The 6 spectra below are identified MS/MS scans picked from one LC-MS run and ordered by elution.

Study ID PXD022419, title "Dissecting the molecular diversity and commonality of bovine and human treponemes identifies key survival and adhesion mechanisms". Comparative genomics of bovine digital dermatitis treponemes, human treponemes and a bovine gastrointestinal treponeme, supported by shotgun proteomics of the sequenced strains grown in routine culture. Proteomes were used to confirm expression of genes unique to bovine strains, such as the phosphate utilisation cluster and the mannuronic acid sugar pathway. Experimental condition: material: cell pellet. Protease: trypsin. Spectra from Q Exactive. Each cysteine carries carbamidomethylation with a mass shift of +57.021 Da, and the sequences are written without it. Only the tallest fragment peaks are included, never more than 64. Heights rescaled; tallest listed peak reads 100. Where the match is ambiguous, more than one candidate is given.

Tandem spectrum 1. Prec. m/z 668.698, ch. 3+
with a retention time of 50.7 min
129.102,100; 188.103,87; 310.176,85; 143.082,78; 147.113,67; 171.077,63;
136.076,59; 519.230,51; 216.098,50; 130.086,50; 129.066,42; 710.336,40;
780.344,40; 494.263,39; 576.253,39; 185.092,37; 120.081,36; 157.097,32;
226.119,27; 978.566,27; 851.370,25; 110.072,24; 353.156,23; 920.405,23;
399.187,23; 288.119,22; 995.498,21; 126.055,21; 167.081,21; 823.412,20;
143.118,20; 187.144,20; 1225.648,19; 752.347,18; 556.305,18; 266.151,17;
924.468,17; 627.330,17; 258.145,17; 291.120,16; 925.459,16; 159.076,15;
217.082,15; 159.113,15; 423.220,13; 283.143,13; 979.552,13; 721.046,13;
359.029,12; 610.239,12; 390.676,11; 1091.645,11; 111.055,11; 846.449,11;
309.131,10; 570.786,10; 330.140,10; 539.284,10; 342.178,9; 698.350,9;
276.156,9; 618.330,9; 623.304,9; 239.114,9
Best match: NTPSVDGNKITNNLLIYK (90%)
Observed mass: 2003.072 Da
Stretches of unproven order: N1-T2, P3-K9, T11-I16
Assignments:
129.102,100 = y(1)-H2O; 188.103,87 = a(2); 310.176,85 = y(2); 143.082,78 = unknown; 147.113,67 = y(1); 171.077,63 = unknown;
136.076,59 = Imm-Y; 519.230,51 = unknown; 216.098,50 = b(2); 130.086,50 = y(1)-NH3; 129.066,42 = unknown; 710.336,40 = unknown;
780.344,40 = unknown; 494.263,39 = unknown; 576.253,39 = unknown; 185.092,37 = unknown; 120.081,36 = unknown; 157.097,32 = unknown;
226.119,27 = unknown; 978.566,27 = y(8); 851.370,25 = unknown; 110.072,24 = unknown; 353.156,23 = unknown; 920.405,23 = unknown;
399.187,23 = int(PSVD); 288.119,22 = unknown; 995.498,21 = unknown; 126.055,21 = unknown; 167.081,21 = unknown; 823.412,20 = unknown;
143.118,20 = unknown; 187.144,20 = unknown; 1225.648,19 = unknown; 752.347,18 = unknown; 556.305,18 = unknown; 266.151,17 = unknown;
924.468,17 = unknown; 627.330,17 = unknown; 258.145,17 = unknown; 291.120,16 = unknown; 925.459,16 = unknown; 159.076,15 = unknown;
217.082,15 = unknown; 159.113,15 = unknown; 423.220,13 = unknown; 283.143,13 = unknown; 979.552,13 = unknown; 721.046,13 = unknown;
359.029,12 = unknown; 610.239,12 = unknown; 390.676,11 = unknown; 1091.645,11 = y(9); 111.055,11 = unknown; 846.449,11 = unknown;
309.131,10 = unknown; 570.786,10 = unknown; 330.140,10 = int(TNN); 539.284,10 = unknown; 342.178,9 = int(NNL); 698.350,9 = unknown;
276.156,9 = unknown; 618.330,9 = unknown; 623.304,9 = unknown; 239.114,9 = unknown
Further peaks fit a co-eluting peptide: HTNPCGIASAATLSEAFEK, charge 3, m/z 668.66; its peaks: 239.114: b(2), 276.156: y(2), 353.156: b(3), 494.263: y(4), 610.239: b(5), 623.304: y(5), 710.336: y(6), 780.344: b(7), 924.468: y(8), 995.498: y(9)

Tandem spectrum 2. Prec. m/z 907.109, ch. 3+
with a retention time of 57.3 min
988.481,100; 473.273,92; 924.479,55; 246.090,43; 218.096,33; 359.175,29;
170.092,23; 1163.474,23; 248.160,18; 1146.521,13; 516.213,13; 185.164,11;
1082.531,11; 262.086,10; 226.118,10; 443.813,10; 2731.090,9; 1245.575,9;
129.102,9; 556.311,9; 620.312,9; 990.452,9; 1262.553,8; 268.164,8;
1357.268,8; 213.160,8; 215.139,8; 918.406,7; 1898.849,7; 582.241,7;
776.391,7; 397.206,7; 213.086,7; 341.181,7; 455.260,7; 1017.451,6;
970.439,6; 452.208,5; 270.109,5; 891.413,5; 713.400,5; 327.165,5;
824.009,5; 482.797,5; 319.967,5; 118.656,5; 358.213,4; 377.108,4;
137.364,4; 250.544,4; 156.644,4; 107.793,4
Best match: NMITGAAQM[+15.9949]DGGVLVVSAPDGVM[+15.9949]PQTK (85%)
Observed mass: 2718.305 Da
Stretches of unproven order: N1-M2, T4-G12, L14-A18, G21-V22, P24-Q25, T26-K27
Assignments:
988.481,100 = y(9); 473.273,92 = y(4); 924.479,55 = y(9)-CH4SO; 246.090,43 = b(2); 218.096,33 = a(2); 359.175,29 = b(3);
170.092,23 = unknown; 1163.474,23 = b(12); 248.160,18 = y(2); 1146.521,13 = unknown; 516.213,13 = int(PDGVM[+15.9949]); 185.164,11 = int(VL-CO);
1082.531,11 = unknown; 262.086,10 = unknown; 226.118,10 = int(PQ); 443.813,10 = unknown; 2731.090,9 = unknown; 1245.575,9 = unknown;
129.102,9 = y(1)-H2O; 556.311,9 = y(5)-CH4SO; 620.312,9 = y(5); 990.452,9 = unknown; 1262.553,8 = b(13); 268.164,8 = unknown;
1357.268,8 = unknown; 213.160,8 = int(VL); 215.139,8 = int(IT); 918.406,7 = unknown; 1898.849,7 = unknown; 582.241,7 = unknown;
776.391,7 = y(7); 397.206,7 = unknown; 213.086,7 = int(PD); 341.181,7 = unknown; 455.260,7 = y(4)-H2O; 1017.451,6 = unknown;
970.439,6 = unknown; 452.208,5 = unknown; 270.109,5 = int(PDG); 891.413,5 = y(8); 713.400,5 = unknown; 327.165,5 = int(PQT);
824.009,5 = unknown; 482.797,5 = unknown; 319.967,5 = unknown; 118.656,5 = unknown; 358.213,4 = y(3)-H2O; 377.108,4 = unknown;
137.364,4 = unknown; 250.544,4 = unknown; 156.644,4 = unknown; 107.793,4 = unknown

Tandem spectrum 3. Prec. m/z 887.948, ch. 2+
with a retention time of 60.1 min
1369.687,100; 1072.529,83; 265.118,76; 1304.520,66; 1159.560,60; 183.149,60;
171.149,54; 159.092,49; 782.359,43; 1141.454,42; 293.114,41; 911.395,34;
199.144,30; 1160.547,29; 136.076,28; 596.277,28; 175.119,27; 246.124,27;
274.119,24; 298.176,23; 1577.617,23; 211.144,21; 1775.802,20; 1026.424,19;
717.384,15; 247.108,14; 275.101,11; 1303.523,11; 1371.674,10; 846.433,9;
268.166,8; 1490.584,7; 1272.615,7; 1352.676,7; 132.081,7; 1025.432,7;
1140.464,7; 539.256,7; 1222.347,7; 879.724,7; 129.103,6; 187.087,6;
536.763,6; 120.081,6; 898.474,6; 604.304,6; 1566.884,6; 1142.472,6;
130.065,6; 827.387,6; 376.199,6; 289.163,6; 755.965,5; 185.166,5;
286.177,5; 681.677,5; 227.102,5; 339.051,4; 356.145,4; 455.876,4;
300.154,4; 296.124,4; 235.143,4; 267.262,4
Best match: EYIPISPEELQEATR (99%)
Observed mass: 1773.881 Da
Stretches of unproven order: E1-Y2, P4-I5, P7-E8, Q11-T14
Assignments:
1369.687,100 = y(12); 1072.529,83 = y(9); 265.118,76 = a(2); 1304.520,66 = unknown; 1159.560,60 = y(10); 183.149,60 = unknown;
171.149,54 = unknown; 159.092,49 = unknown; 782.359,43 = unknown; 1141.454,42 = unknown; 293.114,41 = b(2); 911.395,34 = unknown;
199.144,30 = unknown; 1160.547,29 = unknown; 136.076,28 = Imm-Y; 596.277,28 = unknown; 175.119,27 = y(1); 246.124,27 = unknown;
274.119,24 = unknown; 298.176,23 = int(PIS); 1577.617,23 = unknown; 211.144,21 = unknown; 1775.802,20 = unknown; 1026.424,19 = unknown;
717.384,15 = y(6); 247.108,14 = unknown; 275.101,11 = b(2)-H2O; 1303.523,11 = unknown; 1371.674,10 = unknown; 846.433,9 = y(7);
268.166,8 = unknown; 1490.584,7 = unknown; 1272.615,7 = unknown; 1352.676,7 = y(12)-NH3; 132.081,7 = unknown; 1025.432,7 = unknown;
1140.464,7 = unknown; 539.256,7 = unknown; 1222.347,7 = unknown; 879.724,7 = unknown; 129.103,6 = unknown; 187.087,6 = unknown;
536.763,6 = y(9)++; 120.081,6 = unknown; 898.474,6 = unknown; 604.304,6 = y(5); 1566.884,6 = unknown; 1142.472,6 = unknown;
130.065,6 = unknown; 827.387,6 = unknown; 376.199,6 = unknown; 289.163,6 = unknown; 755.965,5 = unknown; 185.166,5 = unknown;
286.177,5 = unknown; 681.677,5 = unknown; 227.102,5 = unknown; 339.051,4 = unknown; 356.145,4 = int(PEE); 455.876,4 = unknown;
300.154,4 = unknown; 296.124,4 = unknown; 235.143,4 = unknown; 267.262,4 = unknown

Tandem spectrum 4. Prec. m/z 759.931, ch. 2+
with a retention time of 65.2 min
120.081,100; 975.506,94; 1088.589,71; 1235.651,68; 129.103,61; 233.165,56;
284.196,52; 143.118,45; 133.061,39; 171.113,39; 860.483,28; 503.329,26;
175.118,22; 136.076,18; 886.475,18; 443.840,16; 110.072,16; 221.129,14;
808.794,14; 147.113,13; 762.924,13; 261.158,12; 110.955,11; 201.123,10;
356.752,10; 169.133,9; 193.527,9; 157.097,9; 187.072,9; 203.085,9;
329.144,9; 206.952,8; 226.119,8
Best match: GIIFIDEIDKISR (99%)
Observed mass: 1517.847 Da
Stretches of unproven order: G1-I2, E7-D9, K10-S12
Assignments:
120.081,100 = Imm-F; 975.506,94 = y(8); 1088.589,71 = y(9); 1235.651,68 = y(10); 129.103,61 = unknown; 233.165,56 = int(IF-CO);
284.196,52 = b(3); 143.118,45 = a(2); 133.061,39 = unknown; 171.113,39 = b(2); 860.483,28 = y(7); 503.329,26 = y(4);
175.118,22 = y(1); 136.076,18 = unknown; 886.475,18 = unknown; 443.840,16 = unknown; 110.072,16 = unknown; 221.129,14 = unknown;
808.794,14 = unknown; 147.113,13 = unknown; 762.924,13 = unknown; 261.158,12 = int(IF); 110.955,11 = unknown; 201.123,10 = int(IS);
356.752,10 = unknown; 169.133,9 = unknown; 193.527,9 = unknown; 157.097,9 = unknown; 187.072,9 = unknown; 203.085,9 = unknown;
329.144,9 = unknown; 206.952,8 = unknown; 226.119,8 = unknown

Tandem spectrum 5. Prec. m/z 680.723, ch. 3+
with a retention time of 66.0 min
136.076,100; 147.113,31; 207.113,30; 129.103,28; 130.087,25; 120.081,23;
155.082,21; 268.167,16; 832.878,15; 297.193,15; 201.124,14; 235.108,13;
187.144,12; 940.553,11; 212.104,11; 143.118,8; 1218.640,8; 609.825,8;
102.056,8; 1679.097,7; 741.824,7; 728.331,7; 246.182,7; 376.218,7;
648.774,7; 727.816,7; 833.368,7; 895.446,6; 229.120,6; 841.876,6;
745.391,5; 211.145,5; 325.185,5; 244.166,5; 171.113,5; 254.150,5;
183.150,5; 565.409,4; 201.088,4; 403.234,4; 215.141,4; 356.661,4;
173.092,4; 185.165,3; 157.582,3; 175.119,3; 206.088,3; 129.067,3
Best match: LGPGLIGTIYDGIQRPLEK (90%)
Observed mass: 2039.147 Da
Stretches of unproven order: L1-G2, G7-I9, Y10-D11, G12-E18
Assignments:
136.076,100 = Imm-Y; 147.113,31 = y(1); 207.113,30 = unknown; 129.103,28 = y(1)-H2O; 130.087,25 = y(1)-NH3; 120.081,23 = unknown;
155.082,21 = int(GP); 268.167,16 = b(3); 832.878,15 = unknown; 297.193,15 = a(4); 201.124,14 = unknown; 235.108,13 = unknown;
187.144,12 = unknown; 940.553,11 = y(8); 212.104,11 = int(GPG); 143.118,8 = a(2); 1218.640,8 = y(10); 609.825,8 = y(10)++;
102.056,8 = Imm-E; 1679.097,7 = unknown; 741.824,7 = unknown; 728.331,7 = unknown; 246.182,7 = unknown; 376.218,7 = unknown;
648.774,7 = unknown; 727.816,7 = unknown; 833.368,7 = unknown; 895.446,6 = unknown; 229.120,6 = unknown; 841.876,6 = unknown;
745.391,5 = y(13)++; 211.145,5 = int(PL); 325.185,5 = b(4); 244.166,5 = unknown; 171.113,5 = b(2); 254.150,5 = unknown;
183.150,5 = int(PL-CO); 565.409,4 = unknown; 201.088,4 = unknown; 403.234,4 = unknown; 215.141,4 = unknown; 356.661,4 = unknown;
173.092,4 = unknown; 185.165,3 = unknown; 157.582,3 = unknown; 175.119,3 = unknown; 206.088,3 = unknown; 129.067,3 = unknown

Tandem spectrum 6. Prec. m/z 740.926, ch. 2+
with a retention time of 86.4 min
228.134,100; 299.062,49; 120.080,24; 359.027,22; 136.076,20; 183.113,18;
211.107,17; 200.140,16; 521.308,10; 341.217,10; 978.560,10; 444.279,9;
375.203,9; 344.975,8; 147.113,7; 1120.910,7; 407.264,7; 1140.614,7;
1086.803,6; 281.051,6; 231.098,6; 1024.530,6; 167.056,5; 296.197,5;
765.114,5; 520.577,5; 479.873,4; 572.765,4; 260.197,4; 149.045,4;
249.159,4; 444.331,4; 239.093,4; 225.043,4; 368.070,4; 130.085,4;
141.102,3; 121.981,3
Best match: LNIYTELINFLK (99%)
Observed mass: 1479.837 Da
Stretches of unproven order: L1-N2, Y4-I8
Assignments:
228.134,100 = b(2); 299.062,49 = unknown; 120.080,24 = Imm-F; 359.027,22 = unknown; 136.076,20 = Imm-Y; 183.113,18 = unknown;
211.107,17 = b(2)-NH3; 200.140,16 = a(2); 521.308,10 = y(4); 341.217,10 = b(3); 978.560,10 = unknown; 444.279,9 = unknown;
375.203,9 = int(INF); 344.975,8 = unknown; 147.113,7 = y(1); 1120.910,7 = unknown; 407.264,7 = y(3); 1140.614,7 = unknown;
1086.803,6 = unknown; 281.051,6 = unknown; 231.098,6 = int(TE); 1024.530,6 = unknown; 167.056,5 = unknown; 296.197,5 = unknown;
765.114,5 = unknown; 520.577,5 = unknown; 479.873,4 = unknown; 572.765,4 = unknown; 260.197,4 = y(2); 149.045,4 = unknown;
249.159,4 = unknown; 444.331,4 = unknown; 239.093,4 = unknown; 225.043,4 = unknown; 368.070,4 = unknown; 130.085,4 = y(1)-NH3;
141.102,3 = unknown; 121.981,3 = unknown